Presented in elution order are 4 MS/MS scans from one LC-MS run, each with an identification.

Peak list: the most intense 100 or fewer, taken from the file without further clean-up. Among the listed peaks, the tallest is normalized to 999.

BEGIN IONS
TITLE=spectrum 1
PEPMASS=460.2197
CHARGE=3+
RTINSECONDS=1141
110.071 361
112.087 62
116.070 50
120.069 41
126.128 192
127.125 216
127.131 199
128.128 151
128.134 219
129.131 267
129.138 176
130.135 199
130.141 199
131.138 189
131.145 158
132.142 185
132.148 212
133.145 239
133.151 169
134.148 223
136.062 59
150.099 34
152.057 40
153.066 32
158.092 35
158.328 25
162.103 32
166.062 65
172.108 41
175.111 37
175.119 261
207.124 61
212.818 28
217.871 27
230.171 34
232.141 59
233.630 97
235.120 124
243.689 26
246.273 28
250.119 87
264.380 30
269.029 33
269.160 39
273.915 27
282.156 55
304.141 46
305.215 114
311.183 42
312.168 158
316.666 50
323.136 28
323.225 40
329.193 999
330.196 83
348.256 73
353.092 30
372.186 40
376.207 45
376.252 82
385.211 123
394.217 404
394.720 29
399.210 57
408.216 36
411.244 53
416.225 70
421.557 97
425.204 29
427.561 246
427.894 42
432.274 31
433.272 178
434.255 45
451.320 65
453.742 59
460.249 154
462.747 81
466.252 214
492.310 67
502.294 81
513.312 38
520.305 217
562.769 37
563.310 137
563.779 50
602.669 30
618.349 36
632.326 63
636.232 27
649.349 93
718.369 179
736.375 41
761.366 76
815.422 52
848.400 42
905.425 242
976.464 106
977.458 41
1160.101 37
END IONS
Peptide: [+304.2071]-AGSES[+79.9663]PHPGR
Posterior probability: 0.99
Runners-up: none close
What each peak is: imm. H = 110.071, imm. R-NH3 = 112.087, reporter ion = 126.128, reporter ion = 127.125, reporter ion = 127.131, reporter ion = 128.128, reporter ion = 128.134, reporter ion = 129.131, reporter ion = 129.138, reporter ion = 130.135, reporter ion = 130.141, reporter ion = 131.138, reporter ion = 131.145, reporter ion = 132.142, reporter ion = 132.148, reporter ion = 133.145, reporter ion = 133.151, reporter ion = 134.148, y1-NH3 = 158.092, y1 = 175.119, int. PH-CO = 207.124, y2 = 232.141, y4²⁺ = 233.630, int. PH = 235.120, y5²⁺ = 282.156, tag ion = 305.215, y3-H2O = 311.183, y3-NH3 = 312.168, y6-H3PO4²⁺ = 316.666, y3 = 329.193, y3+i = 330.196, a1 = 348.256, b1 = 376.252, precursor-H3PO4³⁺ = 427.561, precursor-H3PO4³⁺+i = 427.894, b2 = 433.272, y4 = 466.252, a3 = 492.310, b3-H2O = 502.294, b3 = 520.305, y5 = 563.310, y6-H3PO4 = 632.326, b4 = 649.349, b5-H3PO4 = 718.369, y7-H3PO4 = 761.366, b6-H3PO4 = 815.422, y8-H3PO4 = 848.400, y9-H3PO4 = 905.425

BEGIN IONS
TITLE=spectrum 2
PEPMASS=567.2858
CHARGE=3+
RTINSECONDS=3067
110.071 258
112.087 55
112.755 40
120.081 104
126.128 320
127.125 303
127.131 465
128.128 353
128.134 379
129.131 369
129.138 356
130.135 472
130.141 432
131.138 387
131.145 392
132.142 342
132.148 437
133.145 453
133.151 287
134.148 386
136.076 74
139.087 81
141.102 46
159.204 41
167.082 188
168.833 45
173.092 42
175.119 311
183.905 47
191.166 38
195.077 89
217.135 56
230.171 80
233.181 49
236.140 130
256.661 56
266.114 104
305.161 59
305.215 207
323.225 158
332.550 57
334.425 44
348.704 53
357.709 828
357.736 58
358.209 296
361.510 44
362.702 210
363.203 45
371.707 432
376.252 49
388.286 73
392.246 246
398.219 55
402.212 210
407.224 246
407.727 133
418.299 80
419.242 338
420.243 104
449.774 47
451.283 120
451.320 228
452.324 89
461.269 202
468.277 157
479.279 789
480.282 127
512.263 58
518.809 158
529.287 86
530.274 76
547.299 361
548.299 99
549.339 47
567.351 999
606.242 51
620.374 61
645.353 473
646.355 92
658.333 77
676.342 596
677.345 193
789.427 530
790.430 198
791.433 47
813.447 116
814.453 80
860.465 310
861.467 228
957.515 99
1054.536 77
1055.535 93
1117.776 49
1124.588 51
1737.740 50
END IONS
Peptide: [+304.2071]-SSPS[+79.9663]PALEQPFR
Posterior probability: 0.98
Runners-up: none close
What each peak is: imm. R-NH3 = 112.087, imm. F = 120.081, reporter ion = 126.128, reporter ion = 127.125, reporter ion = 127.131, reporter ion = 128.128, reporter ion = 128.134, reporter ion = 129.131, reporter ion = 129.138, reporter ion = 130.135, reporter ion = 130.141, reporter ion = 131.138, reporter ion = 131.145, reporter ion = 132.142, reporter ion = 132.148, reporter ion = 133.145, reporter ion = 133.151, reporter ion = 134.148, y1 = 175.119, y2-NH3 = 305.161, tag ion = 305.215, b1 = 392.246, y3-NH3 = 402.212, y3 = 419.242, y3+i = 420.243, a2 = 451.283, b2-H2O = 461.269, b2 = 479.279, b2+i = 480.282, y4-H2O = 529.287, y4-NH3 = 530.274, y4 = 547.299, y4+i = 548.299, b4-H3PO4 = 645.353, b4-H3PO4+i = 646.355, y5-H2O = 658.333, y5 = 676.342, y5+i = 677.345, y6 = 789.427, y6+i = 790.430, y6+2i = 791.433, b6-H3PO4 = 813.447, b6-H3PO4+i = 814.453, y7 = 860.465, y7+i = 861.467, y8 = 957.515

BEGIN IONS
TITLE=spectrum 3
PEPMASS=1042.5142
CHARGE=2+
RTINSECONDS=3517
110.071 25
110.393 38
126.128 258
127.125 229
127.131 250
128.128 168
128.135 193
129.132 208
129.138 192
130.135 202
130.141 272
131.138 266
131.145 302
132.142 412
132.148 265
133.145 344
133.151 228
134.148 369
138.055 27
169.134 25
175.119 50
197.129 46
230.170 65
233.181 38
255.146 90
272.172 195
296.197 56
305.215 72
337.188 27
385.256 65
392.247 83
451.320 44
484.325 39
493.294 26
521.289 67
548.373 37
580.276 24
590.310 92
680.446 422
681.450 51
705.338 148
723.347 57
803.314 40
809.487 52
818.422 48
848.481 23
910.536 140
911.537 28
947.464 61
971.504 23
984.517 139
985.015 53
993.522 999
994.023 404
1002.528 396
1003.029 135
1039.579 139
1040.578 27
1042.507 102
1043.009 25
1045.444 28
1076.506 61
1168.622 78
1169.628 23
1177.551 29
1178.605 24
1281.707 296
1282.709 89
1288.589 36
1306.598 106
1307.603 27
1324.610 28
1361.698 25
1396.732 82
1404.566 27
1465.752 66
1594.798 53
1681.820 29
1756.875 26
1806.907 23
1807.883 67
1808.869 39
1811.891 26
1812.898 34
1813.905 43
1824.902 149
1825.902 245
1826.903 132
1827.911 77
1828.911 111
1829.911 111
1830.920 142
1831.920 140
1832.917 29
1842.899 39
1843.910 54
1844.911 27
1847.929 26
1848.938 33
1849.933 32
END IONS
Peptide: [+304.2071]-SES[+79.9663]DLEETEPVVIPR
Posterior probability: 0.99
Runners-up: none close
What each peak is: reporter ion = 126.128, reporter ion = 127.125, reporter ion = 127.131, reporter ion = 128.128, reporter ion = 128.135, reporter ion = 129.132, reporter ion = 129.138, reporter ion = 130.135, reporter ion = 130.141, reporter ion = 131.138, reporter ion = 131.145, reporter ion = 132.142, reporter ion = 132.148, reporter ion = 133.145, reporter ion = 133.151, reporter ion = 134.148, int. PV-CO = 169.134, y1 = 175.119, int. PV = 197.129, y2-NH3 = 255.146, y2 = 272.172, int. PVV = 296.197, tag ion = 305.215, y3 = 385.256, b1 = 392.247, y4 = 484.325, a2 = 493.294, b2 = 521.289, b3-H3PO4 = 590.310, y6 = 680.446, y6+i = 681.450, b4-H3PO4 = 705.338, b4 = 803.314, y7 = 809.487, b5-H3PO4 = 818.422, y8 = 910.536, y8+i = 911.537, b6-H3PO4 = 947.464, precursor-H3PO4²⁺ = 993.522, precursor-H3PO4²⁺+i = 994.023, y9 = 1039.579, y9+i = 1040.578, precursor²⁺ = 1042.507, precursor²⁺+i = 1043.009, b6 = 1045.444, b7-H3PO4 = 1076.506, y10 = 1168.622, y10+i = 1169.628, b8-H3PO4 = 1177.551, y11 = 1281.707, y11+i = 1282.709, b9-H3PO4 = 1306.598, b9-H3PO4+i = 1307.603, y12 = 1396.732, b9 = 1404.566, y13-H3PO4 = 1465.752, y14-H3PO4 = 1594.798

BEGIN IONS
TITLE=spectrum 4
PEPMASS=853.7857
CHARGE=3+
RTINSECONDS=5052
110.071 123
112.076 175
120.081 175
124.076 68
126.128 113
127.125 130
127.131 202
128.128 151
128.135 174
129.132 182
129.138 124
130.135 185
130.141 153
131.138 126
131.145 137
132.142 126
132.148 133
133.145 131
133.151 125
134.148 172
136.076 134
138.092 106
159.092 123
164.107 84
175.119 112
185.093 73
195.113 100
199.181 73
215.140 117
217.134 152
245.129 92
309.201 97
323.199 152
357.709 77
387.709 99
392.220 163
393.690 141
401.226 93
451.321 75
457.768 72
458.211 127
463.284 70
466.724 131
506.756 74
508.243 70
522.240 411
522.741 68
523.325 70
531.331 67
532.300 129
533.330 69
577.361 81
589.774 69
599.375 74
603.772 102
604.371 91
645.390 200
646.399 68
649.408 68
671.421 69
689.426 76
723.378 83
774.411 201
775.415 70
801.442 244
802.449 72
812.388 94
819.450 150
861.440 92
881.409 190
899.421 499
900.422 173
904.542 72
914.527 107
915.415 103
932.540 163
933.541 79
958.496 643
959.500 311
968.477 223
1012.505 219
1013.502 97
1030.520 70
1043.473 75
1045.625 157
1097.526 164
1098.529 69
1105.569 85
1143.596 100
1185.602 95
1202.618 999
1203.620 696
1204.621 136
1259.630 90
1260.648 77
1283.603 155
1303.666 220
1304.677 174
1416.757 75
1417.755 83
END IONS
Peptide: [+304.2071]-SAS[+79.9663]LSSLLITPFPSPNSSLTR
Posterior probability: 0.95
Runners-up: none close
What each peak is: imm. F = 120.081, reporter ion = 126.128, reporter ion = 127.125, reporter ion = 127.131, reporter ion = 128.128, reporter ion = 128.135, reporter ion = 129.132, reporter ion = 129.138, reporter ion = 130.135, reporter ion = 130.141, reporter ion = 131.138, reporter ion = 131.145, reporter ion = 132.142, reporter ion = 132.148, reporter ion = 133.145, reporter ion = 133.151, reporter ion = 134.148, y1 = 175.119, int. PS = 185.093, int. IT = 215.140, int. PF-CO = 217.134, int. PF = 245.129, y7²⁺ = 387.709, b2 = 463.284, b4-H3PO4 = 645.390, b4-H3PO4+i = 646.399, y7 = 774.411, y7+i = 775.415, b5-H2O = 812.388, b6-H3PO4 = 819.450, y8 = 861.440, b6-H2O = 899.421, b6-H2O+i = 900.422, b7-H3PO4 = 932.540, b7-H3PO4+i = 933.541, y9 = 958.496, y9+i = 959.500, b7-H2O = 1012.505, b7-H2O+i = 1013.502, b7 = 1030.520, b8-H3PO4 = 1045.625, y10 = 1105.569, b8 = 1143.596, y11-NH3 = 1185.602, y11 = 1202.618, y11+i = 1203.620, y11+2i = 1204.621, y12 = 1303.666, y12+i = 1304.677, y13 = 1416.757, y13+i = 1417.755

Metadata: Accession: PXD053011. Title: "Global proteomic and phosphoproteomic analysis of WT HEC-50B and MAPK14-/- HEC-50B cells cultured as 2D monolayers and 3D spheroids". The sample comes from Homo sapiens. The study asks how 3D spheroid culture, which mimics malignant peritoneal effusion, changes the proteome and phosphoproteome of high grade endometrial carcinoma cells, and whether the kinase MAPK14 (p38a) is needed for these changes. Wild type and MAPK14 knockout HEC-50B cells were grown as 2D monolayers or 3D spheroids for 12 days in biological triplicate, then TMTpro 16plex labelled and pooled. These runs are the phosphopeptide-enriched fractions of the pooled plex. The sample: strain: HEC-50B; material: cells; time: 12 days culture; extract: phosphopeptides (Fe-NTA enrichment); mixed conditions: wild type and MAPK14 knockout, 2D monolayer and 3D spheroid; fraction: 3. Enzyme: trypsin. Setup: Orbitrap Exploris 480, HCD.